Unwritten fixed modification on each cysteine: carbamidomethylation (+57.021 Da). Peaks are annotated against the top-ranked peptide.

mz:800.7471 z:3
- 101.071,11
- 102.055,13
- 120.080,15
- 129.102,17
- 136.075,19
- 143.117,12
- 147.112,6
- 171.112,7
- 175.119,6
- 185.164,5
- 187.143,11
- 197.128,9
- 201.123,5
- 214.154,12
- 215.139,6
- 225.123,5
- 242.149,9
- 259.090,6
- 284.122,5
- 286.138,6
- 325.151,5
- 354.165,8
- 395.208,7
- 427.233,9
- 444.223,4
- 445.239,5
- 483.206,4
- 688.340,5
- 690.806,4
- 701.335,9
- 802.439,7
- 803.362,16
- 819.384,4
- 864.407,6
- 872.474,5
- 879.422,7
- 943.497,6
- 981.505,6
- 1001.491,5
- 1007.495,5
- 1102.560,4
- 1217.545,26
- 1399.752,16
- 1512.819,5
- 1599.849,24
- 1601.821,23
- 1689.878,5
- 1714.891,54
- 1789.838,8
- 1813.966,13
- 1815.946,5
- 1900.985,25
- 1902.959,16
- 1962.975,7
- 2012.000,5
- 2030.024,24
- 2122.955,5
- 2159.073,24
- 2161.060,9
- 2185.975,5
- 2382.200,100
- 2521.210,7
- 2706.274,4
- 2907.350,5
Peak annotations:
mz,ion
147.11,y1
1399.75,y12
1512.82,y13
1599.85,y14
1714.89,y15
1813.97,y16
1900.99,y17
2030.02,y18
2159.07,y19
242.15,b2
1001.49,b9
129.10,y1-H2O
2012.00,y18-H2O
225.12,b2-NH3
354.17,b3-NH3
483.21,b4-NH3
101.07,a1
214.15,a2
102.06,imm E
What it could be:
  QLEESVDSLGEELVQLRAQEK - probable
Elemental formula: C101H170N28O39
Theoretical neutral mass: 2399.2180 Da
Matched intensity: 38%
Protein's organism: Mus musculus

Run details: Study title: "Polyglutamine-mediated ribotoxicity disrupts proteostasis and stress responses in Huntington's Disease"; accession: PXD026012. The study's record names Homo sapiens and Mus musculus. Conditions of this sample: method: HCD, Orbitrap MS/MS peak list (MaxQuant). Digestion: trypsin. Where isotope peaks gave a fragment's charge, it was converted to its singly charged m/z.